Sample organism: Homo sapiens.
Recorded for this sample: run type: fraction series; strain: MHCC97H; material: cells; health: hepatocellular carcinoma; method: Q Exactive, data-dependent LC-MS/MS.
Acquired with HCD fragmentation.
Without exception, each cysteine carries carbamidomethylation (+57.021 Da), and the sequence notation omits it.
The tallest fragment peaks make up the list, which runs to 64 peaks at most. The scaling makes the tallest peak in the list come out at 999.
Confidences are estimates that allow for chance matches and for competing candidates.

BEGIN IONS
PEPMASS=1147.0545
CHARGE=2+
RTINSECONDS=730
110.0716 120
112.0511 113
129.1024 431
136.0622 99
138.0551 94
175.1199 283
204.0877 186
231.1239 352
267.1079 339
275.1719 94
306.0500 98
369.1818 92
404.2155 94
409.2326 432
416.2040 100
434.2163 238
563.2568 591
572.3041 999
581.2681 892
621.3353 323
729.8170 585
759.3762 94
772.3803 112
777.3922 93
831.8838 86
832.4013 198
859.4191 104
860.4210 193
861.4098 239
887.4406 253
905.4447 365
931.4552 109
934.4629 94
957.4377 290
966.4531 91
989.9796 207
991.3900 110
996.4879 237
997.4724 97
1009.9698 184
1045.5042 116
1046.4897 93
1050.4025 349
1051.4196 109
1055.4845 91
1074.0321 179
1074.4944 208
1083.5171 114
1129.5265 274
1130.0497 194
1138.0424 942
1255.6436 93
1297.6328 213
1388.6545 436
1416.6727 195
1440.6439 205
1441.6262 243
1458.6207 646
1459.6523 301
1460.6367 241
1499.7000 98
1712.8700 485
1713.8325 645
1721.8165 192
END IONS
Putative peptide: EGKHEPVQPSAHHSAEPAEAGK
Confidence in the match: 0.99
Modifications: none | Bond coverage: 11 of 21 | Protein: Methyl-CpG-binding protein 2 (MECP2, P51608) | Residues: 40-61 | Observed mass: 2292.094 Da | Order taken from the database: E1-K3, H4-E5, P6-V7, P9-H12, A15-E16, P17-A18, G21-K22
Peak annotations:
y3 275.1719
y4 404.2155
y6 572.3041
y8 772.3803
y9 859.4191
y10 996.4879
y14 1388.6545
y19^2 989.9796
b5 581.2681
b7 777.3922
b8 905.4447
b12 1297.6328
b16 1721.8165
b16^2 861.4098
b19^2 1009.9698
b20^2 1045.5042
y1-18 129.1024
y15-17 1499.7000
y21-17^2 1074.0321
b4-18 434.2163
b5-18 563.2568
b7-18 759.3762
b8-18 887.4406
b13-18 1416.6727
parent-18^2 1138.0424
HE internal 267.1079
imm. H 110.0716